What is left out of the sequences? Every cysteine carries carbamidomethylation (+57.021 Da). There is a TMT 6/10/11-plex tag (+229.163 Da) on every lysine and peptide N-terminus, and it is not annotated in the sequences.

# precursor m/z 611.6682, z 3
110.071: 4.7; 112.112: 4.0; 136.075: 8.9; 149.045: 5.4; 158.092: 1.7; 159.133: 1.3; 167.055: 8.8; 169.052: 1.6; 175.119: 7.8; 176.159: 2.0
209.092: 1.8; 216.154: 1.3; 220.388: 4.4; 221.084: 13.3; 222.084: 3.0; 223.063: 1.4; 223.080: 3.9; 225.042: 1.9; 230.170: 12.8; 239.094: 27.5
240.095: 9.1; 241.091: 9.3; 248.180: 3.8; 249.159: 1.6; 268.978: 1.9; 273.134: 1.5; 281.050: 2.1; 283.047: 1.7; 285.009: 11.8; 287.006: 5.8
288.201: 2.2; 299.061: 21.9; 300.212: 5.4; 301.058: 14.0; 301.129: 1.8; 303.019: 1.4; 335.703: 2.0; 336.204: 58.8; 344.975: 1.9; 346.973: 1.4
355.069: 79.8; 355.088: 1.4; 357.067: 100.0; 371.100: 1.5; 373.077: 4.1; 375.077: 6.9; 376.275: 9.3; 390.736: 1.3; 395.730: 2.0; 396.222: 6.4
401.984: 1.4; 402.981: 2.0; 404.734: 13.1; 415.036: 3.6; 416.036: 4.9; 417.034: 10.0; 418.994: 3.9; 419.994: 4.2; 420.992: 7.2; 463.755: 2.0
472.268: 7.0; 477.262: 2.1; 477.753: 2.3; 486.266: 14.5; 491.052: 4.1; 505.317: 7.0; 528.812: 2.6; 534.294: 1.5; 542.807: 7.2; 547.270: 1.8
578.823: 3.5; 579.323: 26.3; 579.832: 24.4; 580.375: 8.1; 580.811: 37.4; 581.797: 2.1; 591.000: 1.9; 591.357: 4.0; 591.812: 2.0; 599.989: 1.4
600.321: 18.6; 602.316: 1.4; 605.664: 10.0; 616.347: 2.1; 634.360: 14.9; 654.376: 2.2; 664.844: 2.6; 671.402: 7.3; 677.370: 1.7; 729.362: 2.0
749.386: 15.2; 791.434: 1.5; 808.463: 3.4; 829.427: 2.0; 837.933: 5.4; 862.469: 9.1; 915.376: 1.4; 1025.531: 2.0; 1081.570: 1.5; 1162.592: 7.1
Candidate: RLGDHYLDEEK
Chance of being right: 99%
Other contenders: none found
PTMs: only the fixed ones
Formula: C75[13C]8H131N19[15N]2O25
Monoisotopic mass: 1831.9834 Da
Mass error: -0.3 ppm
Matched intensity: 31%
Cleavages seen: 7 of 10
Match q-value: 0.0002
Observed mass: 1831.983 Da
Annotated peaks: Imm-H 110.071; Imm-Y 136.075; intact tag 230.170; b4++ 336.204; y1+ 376.275; b5-H2O++ 395.730; b5-NH3++ 396.222; b5++ 404.734; b6-H2O++ 477.262; b6-NH3++ 477.753; b6++ 486.266; y2+ 505.317; b7-NH3++ 534.294; b7++ 542.807; y7++ 581.797; b8-NH3++ 591.812; b8++ 600.321; parent-H2O+++ 605.664; y3-H2O+ 616.347; y3+ 634.360; b4-NH3+ 654.376; b9++ 664.844; b4+ 671.402; b10++ 729.362; y4+ 749.386; b5-NH3+ 791.434; b5+ 808.463; y5+ 862.469; y6+ 1025.531; y7+ 1162.592

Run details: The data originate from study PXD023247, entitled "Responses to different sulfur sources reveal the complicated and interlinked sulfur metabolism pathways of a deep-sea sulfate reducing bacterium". The sample was obtained from Oceanidesulfovibrio marinus. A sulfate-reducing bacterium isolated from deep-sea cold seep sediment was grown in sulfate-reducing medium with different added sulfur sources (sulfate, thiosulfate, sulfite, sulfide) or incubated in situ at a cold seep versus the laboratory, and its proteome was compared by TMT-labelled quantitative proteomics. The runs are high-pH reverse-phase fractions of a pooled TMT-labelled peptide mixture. Sample details: run type: fraction series; strain: CS1; material: cells. Peptides were produced with trypsin as the protease. The measurements used Q Exactive Plus as the mass spectrometer and HCD for fragmentation.